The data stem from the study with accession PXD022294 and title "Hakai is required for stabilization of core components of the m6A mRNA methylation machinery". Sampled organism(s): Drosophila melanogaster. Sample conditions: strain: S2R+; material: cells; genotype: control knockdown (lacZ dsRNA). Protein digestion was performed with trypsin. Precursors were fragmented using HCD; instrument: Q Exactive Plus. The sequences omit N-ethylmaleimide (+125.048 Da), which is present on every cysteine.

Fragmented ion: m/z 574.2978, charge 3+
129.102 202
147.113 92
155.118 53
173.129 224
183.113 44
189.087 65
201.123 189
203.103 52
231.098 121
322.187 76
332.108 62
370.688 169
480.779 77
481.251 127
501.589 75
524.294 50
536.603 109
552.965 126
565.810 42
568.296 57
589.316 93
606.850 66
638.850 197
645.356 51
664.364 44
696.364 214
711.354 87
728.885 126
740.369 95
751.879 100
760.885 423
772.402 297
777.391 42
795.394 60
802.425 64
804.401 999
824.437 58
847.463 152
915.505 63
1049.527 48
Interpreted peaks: y13²⁺ (804.401) | y12²⁺ (760.885) | y13-CH4SO²⁺ (772.402) | a2 (173.129) | y11²⁺ (696.364) | y1-H2O (129.102) | y10²⁺ (638.850) | b2 (201.123) | prec-CH4SO³⁺ (552.965) | y12-CH4SO²⁺ (728.885) | y13³⁺ (536.603) | y12-H2O²⁺ (751.879) | y9²⁺ (589.316) | y1 (147.113) | y10-CH4SO²⁺ (606.850) | int(SED) (332.108) | y13-H2O²⁺ (795.394) | prec-H2O³⁺ (568.296) | y5 (645.356) | y8 (1049.527) | y11-CH4SO²⁺ (664.364) | b2-H2O (183.113)
Top hit: LSEDVKEKM(+15.99)EQQLK - near certain
Molecular formula: C72H125N19O27S; Share of listed intensity explained: 72%; Bonds covered: 8 of 13; Source protein: Nucleosome-remodeling factor subunit NURF301 (E(bx), Q9W0T1); Location: 1492-1505; Neutral mass: 1719.872 Da; Order not fixed by the main ion series: E7-M9, E10-L13